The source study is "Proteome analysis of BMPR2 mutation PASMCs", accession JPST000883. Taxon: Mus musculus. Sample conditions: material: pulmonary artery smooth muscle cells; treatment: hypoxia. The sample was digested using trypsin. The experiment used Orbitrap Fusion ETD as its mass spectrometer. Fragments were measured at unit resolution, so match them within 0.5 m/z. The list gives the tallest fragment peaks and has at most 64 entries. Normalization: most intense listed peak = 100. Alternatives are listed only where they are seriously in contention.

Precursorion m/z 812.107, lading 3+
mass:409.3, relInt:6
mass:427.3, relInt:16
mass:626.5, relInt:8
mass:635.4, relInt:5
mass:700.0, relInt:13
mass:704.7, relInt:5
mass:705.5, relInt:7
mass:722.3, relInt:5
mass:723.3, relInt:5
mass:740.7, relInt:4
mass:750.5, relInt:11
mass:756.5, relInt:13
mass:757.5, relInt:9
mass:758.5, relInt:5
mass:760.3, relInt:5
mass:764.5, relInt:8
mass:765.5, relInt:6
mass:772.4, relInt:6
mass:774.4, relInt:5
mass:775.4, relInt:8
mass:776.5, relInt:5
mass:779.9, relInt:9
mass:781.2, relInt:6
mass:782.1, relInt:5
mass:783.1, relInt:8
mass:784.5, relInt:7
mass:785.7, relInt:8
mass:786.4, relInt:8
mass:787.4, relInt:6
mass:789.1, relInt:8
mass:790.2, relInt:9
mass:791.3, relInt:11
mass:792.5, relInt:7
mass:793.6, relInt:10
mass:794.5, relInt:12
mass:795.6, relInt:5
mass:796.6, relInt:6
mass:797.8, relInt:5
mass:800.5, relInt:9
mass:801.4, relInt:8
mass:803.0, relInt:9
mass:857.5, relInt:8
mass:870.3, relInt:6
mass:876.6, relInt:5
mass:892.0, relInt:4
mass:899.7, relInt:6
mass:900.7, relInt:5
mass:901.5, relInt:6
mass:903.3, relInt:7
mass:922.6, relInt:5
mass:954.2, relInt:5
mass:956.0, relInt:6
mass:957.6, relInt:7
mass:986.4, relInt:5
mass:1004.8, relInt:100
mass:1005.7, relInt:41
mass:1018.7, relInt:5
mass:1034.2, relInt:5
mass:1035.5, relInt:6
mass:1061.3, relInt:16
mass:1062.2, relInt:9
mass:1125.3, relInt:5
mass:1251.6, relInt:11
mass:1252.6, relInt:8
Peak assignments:
b4-H2O: 409.3
b4: 427.3
y11++: 626.5
y21+++: 750.5
y7-H2O or a7: 756.5
y7: 774.4
b7: 784.5
y17++: 899.7
y18++: 956.0
y19++: 1004.8
y20++: 1061.3
y21++: 1125.3
y11: 1251.6
y11 isotope: 1252.6
First choice: GQKIPIFSAAGLPHNEIAAQICR
Posterior probability: 99%
Not ruled out: none
Molecular formula: C108H176N32O30S | Bonds covered: 8 of 22 | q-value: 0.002 | Stretches of unproven order: G1-Q2, S8-L12, P13-E16, I17-R23